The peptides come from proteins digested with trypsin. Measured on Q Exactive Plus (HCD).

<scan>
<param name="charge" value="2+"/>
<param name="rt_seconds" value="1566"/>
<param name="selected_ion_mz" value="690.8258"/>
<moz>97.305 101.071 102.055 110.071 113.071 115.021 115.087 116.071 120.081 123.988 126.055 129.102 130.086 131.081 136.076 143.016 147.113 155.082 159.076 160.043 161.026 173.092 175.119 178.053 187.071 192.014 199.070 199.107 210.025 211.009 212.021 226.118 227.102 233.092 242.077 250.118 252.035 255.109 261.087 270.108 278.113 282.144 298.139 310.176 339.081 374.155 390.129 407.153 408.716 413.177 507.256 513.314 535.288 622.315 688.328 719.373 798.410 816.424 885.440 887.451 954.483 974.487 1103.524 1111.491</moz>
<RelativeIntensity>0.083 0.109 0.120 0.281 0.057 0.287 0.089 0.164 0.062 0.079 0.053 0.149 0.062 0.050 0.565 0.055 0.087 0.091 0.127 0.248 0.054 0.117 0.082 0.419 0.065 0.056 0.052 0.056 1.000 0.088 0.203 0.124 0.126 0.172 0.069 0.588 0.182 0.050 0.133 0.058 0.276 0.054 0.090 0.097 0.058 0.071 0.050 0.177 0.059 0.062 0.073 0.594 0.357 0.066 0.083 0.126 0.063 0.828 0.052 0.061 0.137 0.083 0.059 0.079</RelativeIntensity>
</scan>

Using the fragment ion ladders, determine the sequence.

The precursor at m/z 690.8258, charge 2+, has a neutral mass of 1379.637 Da.

y ladder from the C-terminus, baseline water + proton = 19.018:
y1 147.113: +128.095 = K
y2 310.176: +163.063 = Y
y4 535.288: +225.112 = a gap that could be P + Q
y5 622.315: +87.027 = S
y6 719.373: +97.058 = P
y7 816.424: +97.051 = P
y8 887.451: +71.027 = A
y9 974.487: +87.036 = S
y10 1103.524: +129.037 = E
From the last y ion to the whole peptide (MH+): 277.12 = a gap that could be N + Y

b ladder from the N-terminus, baseline proton = 1.007:
b2 278.113: +277.106 = a gap that could be N + Y
b3 407.153: +129.040 = E

Reading, N- to C-terminus: {277.106}ESAPPS{225.112}YK (unresolved stretches are given as masses).

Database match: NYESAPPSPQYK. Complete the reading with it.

277.106 = NY (calculated 277.106)
225.112 = PQ (calculated 225.111)
Peptide mass: 1379.636 Da (calculated).

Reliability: very high
Assignments:
imm. Q 101.07
imm. E 102.06
y1-H2O+ 129.10
y1-NH3+ 130.09
imm. Y 136.08
y1+ 147.11
a2+ 250.12
b2-NH3+ 261.09
b2+ 278.11
internal PPS 282.14
y2+ 310.18
b3-NH3+ 390.13
b3+ 407.15
y7++ 408.72
internal PPSPQ 507.26
y4+ 535.29
y5+ 622.32
y6+ 719.37
y7-H2O+ 798.41
y7+ 816.42
y8+ 887.45
y9+ 974.49
y10+ 1103.52